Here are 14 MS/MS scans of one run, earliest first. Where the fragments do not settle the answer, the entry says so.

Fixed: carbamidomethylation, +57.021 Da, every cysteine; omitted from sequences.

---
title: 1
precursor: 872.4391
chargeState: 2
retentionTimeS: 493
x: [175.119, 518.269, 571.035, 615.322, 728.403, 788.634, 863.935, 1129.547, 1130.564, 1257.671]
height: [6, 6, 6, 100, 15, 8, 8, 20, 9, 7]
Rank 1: ATEGQGSEQKIPGATNR 90%
Chemical formula: C70H118N24O28
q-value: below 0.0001
Organism: Bos taurus
Residues the ladder does not order: A1-Q5, G6-K10, G13-N16
Matched peaks:
mz,ion
175.119,y1
518.269,y5
615.322,y6
728.403,y7
1129.547,b11
1257.671,y12

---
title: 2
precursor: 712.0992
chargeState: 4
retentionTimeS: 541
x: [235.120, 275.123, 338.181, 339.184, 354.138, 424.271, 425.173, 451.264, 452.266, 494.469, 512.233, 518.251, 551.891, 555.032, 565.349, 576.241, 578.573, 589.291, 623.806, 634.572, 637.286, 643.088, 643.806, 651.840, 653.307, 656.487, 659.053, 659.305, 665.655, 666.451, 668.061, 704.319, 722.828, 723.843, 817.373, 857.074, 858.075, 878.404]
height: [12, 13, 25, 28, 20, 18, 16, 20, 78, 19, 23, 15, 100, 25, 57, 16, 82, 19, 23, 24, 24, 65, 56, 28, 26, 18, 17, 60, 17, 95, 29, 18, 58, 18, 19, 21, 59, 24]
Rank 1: VLPGM[Oxidation]HHPIQM[Oxidation]KPADSEKNNAVEDR 60%
Matched peaks:
mz,ion
518.251,y4
589.291,y5
659.053,y23^4+
722.828,y13^2+
817.373,y7
878.404,y23^3+

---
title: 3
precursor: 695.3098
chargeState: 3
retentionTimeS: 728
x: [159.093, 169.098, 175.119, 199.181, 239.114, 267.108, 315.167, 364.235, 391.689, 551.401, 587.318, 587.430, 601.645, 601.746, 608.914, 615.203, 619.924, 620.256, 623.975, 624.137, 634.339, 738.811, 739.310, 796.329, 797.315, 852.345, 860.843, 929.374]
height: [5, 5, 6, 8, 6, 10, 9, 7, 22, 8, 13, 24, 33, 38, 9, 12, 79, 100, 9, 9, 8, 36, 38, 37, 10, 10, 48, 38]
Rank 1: IIHEDGYSEEECRQYR 90%
Chemical formula: C87H130N26O32S
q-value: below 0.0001
Organism: Mus musculus
Residues the ladder does not order: G6-E11, C12-Y15
Matched peaks:
mz,ion
175.119,y1
199.181,a2
239.114,internal HE-CO
267.108,internal HE
364.235,b3
391.689,y5^2+
620.256,y9-NH3^2+
738.811,y11^2+
739.310,y11^2+ 13C
796.329,y12^2+
860.843,y13^2+
929.374,y14^2+

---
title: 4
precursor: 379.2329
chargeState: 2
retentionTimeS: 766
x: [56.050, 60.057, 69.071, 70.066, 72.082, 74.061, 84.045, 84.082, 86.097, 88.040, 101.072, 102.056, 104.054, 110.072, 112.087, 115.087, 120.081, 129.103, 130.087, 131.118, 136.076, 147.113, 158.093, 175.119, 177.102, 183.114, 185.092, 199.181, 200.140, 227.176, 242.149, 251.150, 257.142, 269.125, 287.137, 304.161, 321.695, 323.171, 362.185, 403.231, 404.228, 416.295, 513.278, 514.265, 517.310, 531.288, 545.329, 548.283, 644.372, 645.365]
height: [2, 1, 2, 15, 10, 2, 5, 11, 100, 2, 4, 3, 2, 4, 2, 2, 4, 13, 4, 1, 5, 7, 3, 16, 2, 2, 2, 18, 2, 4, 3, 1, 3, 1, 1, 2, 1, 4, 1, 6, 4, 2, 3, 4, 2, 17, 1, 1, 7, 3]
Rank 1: LLQAGGAK 95%
Chemical formula: C33H60N10O10
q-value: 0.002
Organism: Mus musculus
Residues the ladder does not order: A4-A7
Matched peaks:
mz,ion
84.045,immonium Q-NH3
84.082,immonium K-NH3
86.097,immonium L/I
101.072,immonium Q
129.103,y1-H2O
130.087,y1-NH3
147.113,y1
199.181,a2
200.140,y2-H2O
227.176,b2
242.149,internal LQ
403.231,y5
514.265,y6-NH3
531.288,y6
644.372,y7

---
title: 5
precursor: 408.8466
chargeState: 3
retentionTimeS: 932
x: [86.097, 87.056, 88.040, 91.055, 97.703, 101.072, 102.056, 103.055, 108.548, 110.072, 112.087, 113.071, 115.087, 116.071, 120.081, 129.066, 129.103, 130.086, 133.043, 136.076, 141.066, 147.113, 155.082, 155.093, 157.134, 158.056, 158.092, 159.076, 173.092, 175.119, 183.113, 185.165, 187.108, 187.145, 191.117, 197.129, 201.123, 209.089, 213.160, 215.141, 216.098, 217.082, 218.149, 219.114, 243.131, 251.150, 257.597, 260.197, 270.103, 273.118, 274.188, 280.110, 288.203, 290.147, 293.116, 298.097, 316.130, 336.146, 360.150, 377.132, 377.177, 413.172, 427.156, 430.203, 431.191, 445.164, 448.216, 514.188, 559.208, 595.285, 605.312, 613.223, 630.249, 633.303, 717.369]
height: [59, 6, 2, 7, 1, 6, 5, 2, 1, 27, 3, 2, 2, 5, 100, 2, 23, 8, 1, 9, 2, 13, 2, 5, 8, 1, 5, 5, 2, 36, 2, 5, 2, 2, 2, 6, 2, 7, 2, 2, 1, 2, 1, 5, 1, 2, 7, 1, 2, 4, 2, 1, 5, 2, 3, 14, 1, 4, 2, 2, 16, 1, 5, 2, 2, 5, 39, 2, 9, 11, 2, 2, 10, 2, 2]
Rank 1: HCFNAFASDR 99%
Chemical formula: C52H73N17O16S
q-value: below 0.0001
Residues the ladder does not order: H1-C2
Matched peaks:
mz,ion
87.056,immonium N
88.040,immonium D
110.072,immonium H
112.087,immonium R-NH3
120.081,immonium F
133.043,immonium C(cam)
141.066,internal AS-H2O
158.092,y1-NH3
159.076,internal AS
175.119,y1
191.117,internal AF-CO
216.098,y4-NH3^2+
219.114,internal AF
270.103,a2
273.118,y2-NH3
280.110,b4^2+
290.147,y2
298.097,b2
360.150,y3-NH3
377.177,y3
427.156,b3-H2O
430.203,y4-H2O
431.191,y4-NH3
445.164,b3
448.216,y4
559.208,b4
595.285,y5
613.223,b5-NH3
630.249,b5

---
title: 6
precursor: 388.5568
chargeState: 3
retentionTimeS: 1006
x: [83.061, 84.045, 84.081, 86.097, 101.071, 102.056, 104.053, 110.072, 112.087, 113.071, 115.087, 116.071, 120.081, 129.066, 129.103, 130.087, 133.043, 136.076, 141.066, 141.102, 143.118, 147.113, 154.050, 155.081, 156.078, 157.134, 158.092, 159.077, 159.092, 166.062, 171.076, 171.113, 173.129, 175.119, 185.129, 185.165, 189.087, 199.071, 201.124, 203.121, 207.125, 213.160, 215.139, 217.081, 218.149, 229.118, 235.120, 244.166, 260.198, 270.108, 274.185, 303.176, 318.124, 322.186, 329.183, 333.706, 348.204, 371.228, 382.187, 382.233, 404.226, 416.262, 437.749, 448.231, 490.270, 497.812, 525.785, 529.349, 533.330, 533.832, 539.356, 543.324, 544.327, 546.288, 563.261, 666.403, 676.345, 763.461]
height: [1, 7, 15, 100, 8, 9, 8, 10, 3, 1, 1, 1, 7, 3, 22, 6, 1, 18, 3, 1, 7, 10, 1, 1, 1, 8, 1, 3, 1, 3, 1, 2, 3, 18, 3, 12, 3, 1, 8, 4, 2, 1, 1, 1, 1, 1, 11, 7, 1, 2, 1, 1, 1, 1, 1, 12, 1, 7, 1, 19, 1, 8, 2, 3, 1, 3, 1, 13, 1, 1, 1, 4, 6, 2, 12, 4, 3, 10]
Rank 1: IASEPHILQR 99%
Chemical formula: C51H86N16O15
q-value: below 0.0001
Organism: Mus musculus
Residues the ladder does not order: S3-E4
Matched peaks:
mz,ion
84.045,immonium E-H2O
86.097,immonium L/I
101.071,immonium Q
102.056,immonium E
110.072,immonium H
112.087,immonium R-NH3
141.066,internal AS-H2O
157.134,a2
158.092,y1-NH3
159.077,internal AS
175.119,y1
185.129,b2
189.087,internal SE-CO
199.071,internal SE-H2O
207.125,internal PH-CO
217.081,internal SE
235.120,internal PH
244.166,a3
303.176,y2
333.706,y5^2+
348.204,internal PHI
382.233,y6^2+
416.262,y3
437.749,y7-H2O^2+
490.270,y8^2+
525.785,y9^2+
529.349,y4
666.403,y5
763.461,y6

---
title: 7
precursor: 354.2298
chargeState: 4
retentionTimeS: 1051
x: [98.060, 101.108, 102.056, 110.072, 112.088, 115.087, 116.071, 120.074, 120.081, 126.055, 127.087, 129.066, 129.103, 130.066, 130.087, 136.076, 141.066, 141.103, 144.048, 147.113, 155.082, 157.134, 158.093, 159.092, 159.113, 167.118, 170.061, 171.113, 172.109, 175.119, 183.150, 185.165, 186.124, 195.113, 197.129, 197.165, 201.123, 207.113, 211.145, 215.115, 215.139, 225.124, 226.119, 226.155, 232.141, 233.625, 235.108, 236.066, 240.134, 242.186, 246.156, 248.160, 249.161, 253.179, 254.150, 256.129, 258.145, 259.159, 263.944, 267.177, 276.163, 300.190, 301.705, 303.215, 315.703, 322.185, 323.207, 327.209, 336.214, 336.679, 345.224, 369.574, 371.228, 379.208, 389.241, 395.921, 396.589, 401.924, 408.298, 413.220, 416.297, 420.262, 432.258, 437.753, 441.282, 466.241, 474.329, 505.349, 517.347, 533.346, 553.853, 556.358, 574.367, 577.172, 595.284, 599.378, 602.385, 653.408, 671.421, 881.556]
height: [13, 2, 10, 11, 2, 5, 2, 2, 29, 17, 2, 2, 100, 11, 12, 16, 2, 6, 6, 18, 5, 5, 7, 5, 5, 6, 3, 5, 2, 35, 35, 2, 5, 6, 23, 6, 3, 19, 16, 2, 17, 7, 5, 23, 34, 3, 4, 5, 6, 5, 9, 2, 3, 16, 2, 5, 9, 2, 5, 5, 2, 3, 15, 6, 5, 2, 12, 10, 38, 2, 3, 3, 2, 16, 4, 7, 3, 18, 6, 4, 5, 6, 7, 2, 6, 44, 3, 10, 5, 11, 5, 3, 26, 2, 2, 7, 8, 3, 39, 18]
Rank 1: LPPPKPLPGTLKR 99%
Chemical formula: C67H116N18O15
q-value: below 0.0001
Organism: Mus musculus
Residues the ladder does not order: L1-P2, P4-K5
Matched peaks:
mz,ion
101.108,immonium K
112.088,immonium R-NH3
158.093,y1-NH3
175.119,y1
183.150,a2
211.145,b2
256.129,internal PGT
267.177,b5^2+
303.215,y2
315.703,b6^2+
323.207,internal PPK
327.209,y6-H2O^2+
336.214,y6^2+
369.574,y10^3+
401.924,y11^3+
416.297,y3
420.262,internal PPPK
441.282,y8^2+
505.349,a5
517.347,y4
533.346,b5
553.853,y10^2+
574.367,y5
602.385,y11^2+
653.408,y6-H2O
671.421,y6
881.556,y8

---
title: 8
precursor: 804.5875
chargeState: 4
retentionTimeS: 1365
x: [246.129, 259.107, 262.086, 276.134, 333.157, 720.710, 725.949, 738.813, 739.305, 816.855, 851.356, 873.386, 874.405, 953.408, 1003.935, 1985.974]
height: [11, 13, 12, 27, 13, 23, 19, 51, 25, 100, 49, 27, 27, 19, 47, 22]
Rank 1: FQGPTCETCQTCLGVCAEHKECVQCR 90%
Chemical formula: C127H203N41O45S6
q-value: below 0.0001
Organism: Mus musculus
Residues the ladder does not order: F1-Q2, P4-Q10, G14-V15, C16-K20, E21-R26
Matched peaks:
mz,ion
259.107,b2-NH3
262.086,internal TC
276.134,b2
333.157,b3
738.813,y11^2+
816.855,y13^2+
851.356,y6
873.386,y14^2+
953.408,y15^2+
1003.935,y16^2+

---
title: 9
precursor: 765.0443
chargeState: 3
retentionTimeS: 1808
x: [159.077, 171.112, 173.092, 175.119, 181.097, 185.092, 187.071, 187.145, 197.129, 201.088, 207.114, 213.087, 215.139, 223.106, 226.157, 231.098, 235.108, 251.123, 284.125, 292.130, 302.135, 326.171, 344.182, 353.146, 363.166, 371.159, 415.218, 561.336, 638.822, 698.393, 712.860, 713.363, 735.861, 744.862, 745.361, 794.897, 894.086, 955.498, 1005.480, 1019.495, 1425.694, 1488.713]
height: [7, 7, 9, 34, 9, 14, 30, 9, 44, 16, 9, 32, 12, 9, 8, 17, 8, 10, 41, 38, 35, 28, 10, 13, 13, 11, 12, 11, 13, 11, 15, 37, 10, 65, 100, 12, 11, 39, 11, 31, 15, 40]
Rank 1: LTEAYQVPDASVSSM[Oxidation]HTALTR 90%
Chemical formula: C97H157N27O35S
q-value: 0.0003
Organism: Mus musculus
Residues the ladder does not order: L1-T2, Y5-V7, P8-D9, A10-V12, S13-M15, T17-T20
Matched peaks:
mz,ion
175.119,y1
187.145,a2
197.129,b2-H2O
215.139,b2
284.125,internal PDA
302.135,internal TEA
326.171,b3-H2O
344.182,b3
363.166,internal AYQ
371.159,internal PDAS
415.218,b4
561.336,y5
638.822,y12^2+
698.393,y6
712.860,y14-CH4SO^2+
735.861,y14-H2O^2+
744.862,y14^2+
745.361,y14^2+ 13C
955.498,y9-CH4SO
1019.495,y9
1488.713,y14

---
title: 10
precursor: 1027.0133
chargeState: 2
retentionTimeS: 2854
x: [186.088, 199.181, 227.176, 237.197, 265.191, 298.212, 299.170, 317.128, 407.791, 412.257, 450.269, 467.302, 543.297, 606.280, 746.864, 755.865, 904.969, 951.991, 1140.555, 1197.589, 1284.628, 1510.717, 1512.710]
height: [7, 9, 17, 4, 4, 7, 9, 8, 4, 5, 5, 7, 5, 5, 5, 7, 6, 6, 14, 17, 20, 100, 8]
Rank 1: LIANMPESGPSYEFQLTR 90%
Chemical formula: C91H141N23O29S
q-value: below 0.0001
Organism: Mus musculus
Residues the ladder does not order: P6-E7, P10-R18
Matched peaks:
mz,ion
186.088,internal AN
199.181,a2
227.176,b2
298.212,b3
299.170,internal IAN
317.128,internal ANM
412.257,b4
543.297,b5
746.864,y13-H2O^2+
755.865,y13^2+
1140.555,y9
1197.589,y10
1284.628,y11
1510.717,y13

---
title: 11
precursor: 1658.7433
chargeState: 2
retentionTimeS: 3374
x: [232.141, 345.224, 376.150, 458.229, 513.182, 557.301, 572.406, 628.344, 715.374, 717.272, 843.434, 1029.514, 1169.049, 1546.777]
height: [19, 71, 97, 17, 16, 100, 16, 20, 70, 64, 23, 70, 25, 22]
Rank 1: YTPYDPEDPGQETNVSM[Oxidation]SFIWQSAPDIGR 90%
Chemical formula: C146H210N36O51S
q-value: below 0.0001
Residues the ladder does not order: Y1-I20, P25-D26, G28-R29
Matched peaks:
mz,ion
232.141,y2
345.224,y3
376.150,internal PYD
557.301,y5
628.344,y6
715.374,y7
717.272,internal PYDPED
843.434,y8
1029.514,y9
1546.777,y14-CH4SO

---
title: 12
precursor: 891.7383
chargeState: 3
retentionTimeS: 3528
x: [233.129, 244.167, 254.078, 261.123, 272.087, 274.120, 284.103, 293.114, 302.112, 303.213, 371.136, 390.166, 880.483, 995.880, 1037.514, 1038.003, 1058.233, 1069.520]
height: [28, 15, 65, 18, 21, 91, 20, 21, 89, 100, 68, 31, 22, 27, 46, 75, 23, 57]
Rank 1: DWSFPYEYNYGLQGGM[Oxidation]AFLDKR 60%
Matched peaks:
mz,ion
233.129,internal PY-CO
261.123,internal PY
274.120,a2
284.103,b2-H2O
293.114,internal YE
302.112,b2
303.213,y2
371.136,b3-H2O
390.166,internal PYE
1069.520,y18^2+

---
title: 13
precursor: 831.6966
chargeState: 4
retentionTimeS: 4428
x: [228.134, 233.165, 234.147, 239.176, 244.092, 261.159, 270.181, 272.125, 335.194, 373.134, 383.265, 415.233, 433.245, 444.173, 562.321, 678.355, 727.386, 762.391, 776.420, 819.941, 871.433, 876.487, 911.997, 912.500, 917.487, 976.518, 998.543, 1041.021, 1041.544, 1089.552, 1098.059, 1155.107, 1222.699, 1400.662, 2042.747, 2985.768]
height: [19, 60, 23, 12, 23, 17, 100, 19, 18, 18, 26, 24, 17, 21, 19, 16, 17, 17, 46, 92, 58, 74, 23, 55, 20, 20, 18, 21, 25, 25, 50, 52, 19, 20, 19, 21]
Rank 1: FLTALAQDGVINEEALSVTELDRIYGGLTSK 90%
Chemical formula: C147H239N37O50
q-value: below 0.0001
Organism: Mus musculus
Residues the ladder does not order: F1-L2, T3-A4, L5-G9, V10-I11, V18-E20, L21-Y25, G26-L28, S30-K31
Matched peaks:
mz,ion
228.134,internal IN
233.165,a2
234.147,y2
244.092,internal QD
261.159,b2
270.181,internal GVI
272.125,internal DGV
335.194,y3
373.134,internal NEE
415.233,b4-H2O
433.245,b4
444.173,internal NEEA
562.321,y6
776.420,y14^2+
819.941,y15^2+
876.487,y16^2+
911.997,y17^2+
917.487,b9
976.518,y18^2+
998.543,b10-H2O
1041.021,y19^2+
1089.552,y20-NH3^2+
1098.059,y20^2+
1222.699,y11

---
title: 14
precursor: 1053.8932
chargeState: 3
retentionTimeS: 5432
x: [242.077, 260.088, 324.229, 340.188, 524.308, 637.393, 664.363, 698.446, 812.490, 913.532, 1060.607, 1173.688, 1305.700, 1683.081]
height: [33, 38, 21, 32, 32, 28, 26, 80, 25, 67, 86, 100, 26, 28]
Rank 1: DGSVPLLAEIFAGGCAGGSQVIFTNPLEIVK 60%
Matched peaks:
mz,ion
242.077,b3-H2O
260.088,b3
324.229,internal PLL
340.188,internal PLE
524.308,internal PLLAE
637.393,internal PLLAEI
664.363,b7-H2O
698.446,y6
812.490,y7
913.532,y8
1060.607,y9
1173.688,y10

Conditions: The biological source of the sample is Mus musculus. Sample details: strain: GAN-KP gastric cancer cells; material: extracellular vesicles from conditioned medium. Digestion of the proteins employed trypsin. Measurements were performed with Q Exactive as the instrument.